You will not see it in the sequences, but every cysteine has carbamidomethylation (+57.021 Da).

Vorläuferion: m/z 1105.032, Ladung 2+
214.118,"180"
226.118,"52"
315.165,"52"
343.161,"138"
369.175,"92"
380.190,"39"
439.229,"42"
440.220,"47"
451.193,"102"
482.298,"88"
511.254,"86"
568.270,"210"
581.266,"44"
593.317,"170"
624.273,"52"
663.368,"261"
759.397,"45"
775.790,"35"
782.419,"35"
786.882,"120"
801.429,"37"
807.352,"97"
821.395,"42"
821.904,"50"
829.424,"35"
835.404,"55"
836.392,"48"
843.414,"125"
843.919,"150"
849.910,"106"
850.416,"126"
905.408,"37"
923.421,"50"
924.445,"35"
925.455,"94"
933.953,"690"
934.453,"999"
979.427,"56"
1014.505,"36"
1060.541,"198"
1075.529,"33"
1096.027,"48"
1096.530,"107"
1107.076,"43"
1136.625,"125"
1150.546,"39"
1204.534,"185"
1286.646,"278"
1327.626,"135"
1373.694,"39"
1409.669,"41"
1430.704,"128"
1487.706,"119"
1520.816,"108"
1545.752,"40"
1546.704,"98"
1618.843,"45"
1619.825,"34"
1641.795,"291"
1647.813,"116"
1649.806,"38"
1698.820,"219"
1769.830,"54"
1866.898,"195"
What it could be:
  GGVEPAGPGGGSPEPYHPTLGIY | almost certain
Mods: none
Elemental formula: C100H145N25O32
Theoretical neutral mass: 2208.0487 Da
Bond coverage: 12 of 22
Protein's organism: Homo sapiens
Assigned peaks: [(214.118, "b3"), (226.118, "PAG internal"), (315.165, "a4"), (343.161, "b4"), (380.190, "PAGPG internal"), (440.220, "b5"), (482.298, "PTLGI internal"), (511.254, "b6"), (568.270, "b7"), (624.273, "PEPYH internal"), (663.368, "y6"), (782.419, "y7-H2O"), (821.395, "y16++"), (821.904, "y16++ isotope"), (836.392, "b11"), (849.910, "y17++"), (850.416, "y17++ isotope"), (905.408, "b12-H2O"), (923.421, "b12"), (933.953, "y19++"), (934.453, "y19++ isotope"), (1014.505, "b22++"), (1060.541, "y9"), (1096.027, "prec-H2O++"), (1096.530, "prec-NH3++"), (1286.646, "y11"), (1373.694, "y12"), (1430.704, "y13"), (1487.706, "y14"), (1546.704, "b17"), (1641.795, "y16"), (1698.820, "y17"), (1769.830, "y18"), (1866.898, "y19")]

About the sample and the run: The sample was prepared from Homo sapiens. Conditions of this sample: material: peripheral blood mononuclear cell nuclear extract; treatment: none (nuclear proteome); extract: nuclear extract, FASP digest; method: label-free, SAX fractionation; fraction: SAX pH 6. Frag. method: HCD.